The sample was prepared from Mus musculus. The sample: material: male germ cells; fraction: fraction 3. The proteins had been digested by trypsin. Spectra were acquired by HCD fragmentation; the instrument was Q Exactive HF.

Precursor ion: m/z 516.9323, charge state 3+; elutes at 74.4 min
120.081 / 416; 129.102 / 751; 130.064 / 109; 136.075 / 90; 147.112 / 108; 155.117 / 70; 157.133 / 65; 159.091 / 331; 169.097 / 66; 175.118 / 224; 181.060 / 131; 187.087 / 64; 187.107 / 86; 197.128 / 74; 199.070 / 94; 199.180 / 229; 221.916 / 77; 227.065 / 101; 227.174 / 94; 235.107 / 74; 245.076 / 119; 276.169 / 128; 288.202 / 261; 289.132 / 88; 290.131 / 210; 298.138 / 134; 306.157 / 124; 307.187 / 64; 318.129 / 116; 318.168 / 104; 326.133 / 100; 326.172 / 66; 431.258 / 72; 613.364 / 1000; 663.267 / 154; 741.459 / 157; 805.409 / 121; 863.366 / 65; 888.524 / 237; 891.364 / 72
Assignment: EDVMWFKPVELR - 99%
PTMs: none; Elemental formula: C72H109N17O19S; Explained intensity: 49%; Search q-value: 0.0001; Species: Mus musculus; Precursor neutral mass: 1547.775 Da
Assignments: 175.118 is y1, 288.202 is y2, 613.364 is y5, 307.187 is y5²⁺, 741.459 is y6, 888.524 is y7, 245.076 is b2, 227.065 is b2-H2O, 326.133 is b3-H2O, 197.128 is internal PV, 276.169 is internal FK, 326.172 is internal PVE, 120.081 is F immonium, 159.091 is W immonium